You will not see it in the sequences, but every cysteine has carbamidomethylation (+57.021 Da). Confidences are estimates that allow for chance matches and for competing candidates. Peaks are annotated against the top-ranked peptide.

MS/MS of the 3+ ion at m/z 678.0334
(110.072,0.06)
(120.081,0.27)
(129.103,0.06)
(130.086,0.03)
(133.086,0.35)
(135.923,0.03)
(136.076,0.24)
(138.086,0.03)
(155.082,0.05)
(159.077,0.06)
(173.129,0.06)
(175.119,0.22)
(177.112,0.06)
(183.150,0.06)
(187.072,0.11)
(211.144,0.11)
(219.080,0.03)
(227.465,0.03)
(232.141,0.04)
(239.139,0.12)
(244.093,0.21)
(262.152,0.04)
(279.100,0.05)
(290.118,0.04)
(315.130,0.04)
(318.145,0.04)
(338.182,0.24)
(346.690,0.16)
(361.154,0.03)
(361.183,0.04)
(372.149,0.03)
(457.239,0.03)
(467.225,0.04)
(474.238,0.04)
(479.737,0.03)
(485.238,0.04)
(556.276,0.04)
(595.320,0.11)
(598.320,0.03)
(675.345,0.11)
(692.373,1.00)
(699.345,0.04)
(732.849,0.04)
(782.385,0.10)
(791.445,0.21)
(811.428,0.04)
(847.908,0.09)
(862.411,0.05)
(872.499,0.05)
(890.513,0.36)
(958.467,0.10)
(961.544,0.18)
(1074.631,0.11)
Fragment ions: 136.076 = Y immonium; 155.082 = int(PG); 159.077 = a(2); 175.119 = y(1); 187.072 = b(2); 219.080 = int(AM(ox)); 244.093 = b(3); 262.152 = y(2); 290.118 = int(AAM(ox)); 315.130 = b(4); 318.145 = int(PGY); 346.690 = y(6)++; 361.154 = int(AAAM(ox)); 372.149 = b(5); 457.239 = a(6); 467.225 = b(6)-H2O; 485.238 = b(6); 595.320 = y(5); 598.320 = b(7); 675.345 = y(6)-NH3; 692.373 = y(6); 791.445 = y(7); 811.428 = b(10); 872.499 = y(8)-H2O; 890.513 = y(8); 958.467 = b(11); 961.544 = y(9); 1074.631 = y(10)
Interpretation: DAGAGLLAAAM(ox)IAVVPGYISR (0.99)
Mods: oxidation on M11; Chemical formula: C90H150N24O27S; Error: -1.9 ppm; Explained intensity: 64%; Precursor neutral mass: 2031.078 Da

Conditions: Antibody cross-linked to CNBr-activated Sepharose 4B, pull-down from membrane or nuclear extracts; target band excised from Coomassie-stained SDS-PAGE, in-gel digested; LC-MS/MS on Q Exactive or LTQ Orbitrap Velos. Sample details: material: SDS-PAGE gel band of immunoprecipitate; treatment: immunoprecipitation with monoclonal antibody; extract: antibody pull-down, in-gel digest. Proteolysis: trypsin. The method of fragmentation was HCD.